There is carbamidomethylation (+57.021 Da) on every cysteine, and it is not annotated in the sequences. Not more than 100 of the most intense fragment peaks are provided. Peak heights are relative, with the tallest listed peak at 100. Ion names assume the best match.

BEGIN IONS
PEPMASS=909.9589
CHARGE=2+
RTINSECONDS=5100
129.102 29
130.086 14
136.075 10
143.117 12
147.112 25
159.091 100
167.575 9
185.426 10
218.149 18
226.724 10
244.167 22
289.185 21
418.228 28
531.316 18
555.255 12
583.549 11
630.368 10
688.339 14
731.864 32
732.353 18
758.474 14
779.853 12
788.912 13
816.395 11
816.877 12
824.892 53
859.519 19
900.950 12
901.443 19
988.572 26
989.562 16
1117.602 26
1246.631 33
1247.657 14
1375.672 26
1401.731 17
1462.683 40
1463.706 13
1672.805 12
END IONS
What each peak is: 147.112 = y1, 218.149 = y2, 289.185 = y3, 418.228 = y4, 531.316 = y5, 630.368 = y6, 758.474 = y7, 859.519 = y8, 988.572 = y9, 1117.602 = y10, 1246.631 = y11, 1375.672 = y12, 688.339 = y12++, 731.864 = y13++, 824.892 = y14++, 1672.805 = b15, 129.102 = y1-H2O, 130.086 = y1-NH3, 816.395 = y14-NH3++, 555.255 = b5-H2O, 143.117 = a2, 900.950 = precursor-H2O++, 901.443 = precursor-NH3++, 159.091 = immonium W
Assignment: GLWSEEEETKVIEAAK 99%
Mods: none
Monoisotopic mass: 1817.9047 Da
Explained intensity: 72%
Bond coverage: 14 of 15
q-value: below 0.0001
Stretches of unproven order: G1-L2

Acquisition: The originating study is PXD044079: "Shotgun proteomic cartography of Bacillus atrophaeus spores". Source species: Bacillus atrophaeus ATCC 9372. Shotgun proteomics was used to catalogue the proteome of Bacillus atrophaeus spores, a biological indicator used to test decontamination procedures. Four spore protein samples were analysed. Recorded for this sample: strain: ATCC 9372; material: spores; extract: SDS-PAGE single band, trypsin digest. Protein digestion was performed with trypsin. For these measurements the instrument was Q Exactive HF.